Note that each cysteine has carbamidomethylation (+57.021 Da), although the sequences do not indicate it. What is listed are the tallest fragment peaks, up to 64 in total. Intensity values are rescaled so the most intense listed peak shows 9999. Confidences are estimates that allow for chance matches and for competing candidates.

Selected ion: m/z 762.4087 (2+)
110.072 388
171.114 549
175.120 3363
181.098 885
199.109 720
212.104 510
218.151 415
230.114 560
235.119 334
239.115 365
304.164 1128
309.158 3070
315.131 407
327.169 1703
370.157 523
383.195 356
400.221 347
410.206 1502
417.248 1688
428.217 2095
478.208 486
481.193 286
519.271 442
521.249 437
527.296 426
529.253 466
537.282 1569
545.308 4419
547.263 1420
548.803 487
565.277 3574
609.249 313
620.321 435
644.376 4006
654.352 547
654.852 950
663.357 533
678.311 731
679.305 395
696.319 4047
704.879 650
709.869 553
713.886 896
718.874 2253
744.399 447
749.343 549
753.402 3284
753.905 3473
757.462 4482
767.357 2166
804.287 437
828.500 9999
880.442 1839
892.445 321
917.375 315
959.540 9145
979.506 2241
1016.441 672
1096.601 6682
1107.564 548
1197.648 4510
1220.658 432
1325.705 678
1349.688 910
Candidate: PTQTHMALVQLER 99%
Error: +6.7 ppm
Share of listed intensity explained: 90%
Backbone bonds with an ion: 12 of 12
Measured neutral mass: 1522.803 Da
Labelled peaks: 828.500 -> y(7), 959.540 -> y(8), 1096.601 -> y(9), 1197.648 -> y(10), 757.462 -> y(6), 545.308 -> y(4), 696.319 -> b(6), 644.376 -> y(5), 565.277 -> b(5), 753.905 -> parent-H2O 2+ 13C, 175.120 -> y(1), 753.402 -> parent-H2O 2+, 309.158 -> b(3)-H2O, 979.506 -> b(9), 767.357 -> b(7), 428.217 -> b(4), 880.442 -> b(8), 327.169 -> b(3), 417.248 -> y(3), 537.282 -> a(5), 410.206 -> b(4)-H2O, 547.263 -> b(5)-H2O, 304.164 -> y(2), 1349.688 -> b(12), 713.886 -> y(12) 2+, 181.098 -> b(2)-H2O, 678.311 -> b(6)-H2O, 199.109 -> b(2), 1325.705 -> y(11), 704.879 -> y(12)-H2O 2+, 230.114 -> int(TQ), 171.114 -> a(2), 749.343 -> b(7)-H2O, 1107.564 -> b(10), 654.352 -> y(11)-H2O 2+, 663.357 -> y(11) 2+, 370.157 -> int(THM), 212.104 -> int(TQ-H2O), 548.803 -> y(9) 2+, 1220.658 -> b(11), 527.296 -> y(4)-H2O, 110.072 -> immonium H, 239.115 -> int(TH), 400.221 -> y(3)-NH3

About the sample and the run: The sample originates from Homo sapiens. Protein digestion was performed with trypsin. Ions fragmented via HCD.